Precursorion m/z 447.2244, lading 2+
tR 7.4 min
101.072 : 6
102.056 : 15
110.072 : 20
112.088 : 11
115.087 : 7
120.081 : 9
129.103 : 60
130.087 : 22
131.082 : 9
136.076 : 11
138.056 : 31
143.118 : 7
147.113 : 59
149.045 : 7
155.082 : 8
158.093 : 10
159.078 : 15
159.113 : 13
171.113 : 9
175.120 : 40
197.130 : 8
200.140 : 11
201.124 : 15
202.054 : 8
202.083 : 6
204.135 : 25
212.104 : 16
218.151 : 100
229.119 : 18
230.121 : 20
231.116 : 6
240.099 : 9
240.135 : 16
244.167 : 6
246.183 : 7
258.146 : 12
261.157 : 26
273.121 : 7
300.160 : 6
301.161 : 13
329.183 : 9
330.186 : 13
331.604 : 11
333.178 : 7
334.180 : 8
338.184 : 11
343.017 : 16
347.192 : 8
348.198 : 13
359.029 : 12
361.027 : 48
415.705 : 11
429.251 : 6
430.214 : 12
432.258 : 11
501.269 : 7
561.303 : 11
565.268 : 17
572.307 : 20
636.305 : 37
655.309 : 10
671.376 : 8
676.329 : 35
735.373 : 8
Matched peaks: y1 147.11; y2 218.15; y3 347.19; y5 565.27; y6 636.31; y7 735.37; b2 159.08; b3 258.15; b4 329.18; y1-H2O 129.10; y1-NH3 130.09; y2-H2O 200.14; y2-NH3 201.12; y5-CH4SO 501.27; y6-CH4SO 572.31; y7-CH4SO 671.38; b3-H2O 240.14; a2 131.08; immonium E 102.06
Candidate sequences:
1. ASVAAM[+15.9949]EAK [0.99]
Modifications: oxidation on M6; Molecular formula: C36H64N10O14S; Precursor mass error: +2.0 ppm; Matched intensity: 42%; From protein: TP53-binding protein 1 (TP53BP1, Q12888)

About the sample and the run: This sample is of Homo sapiens origin. Digestion protease: trypsin. Instrument: Q Exactive HF; fragmentation: HCD.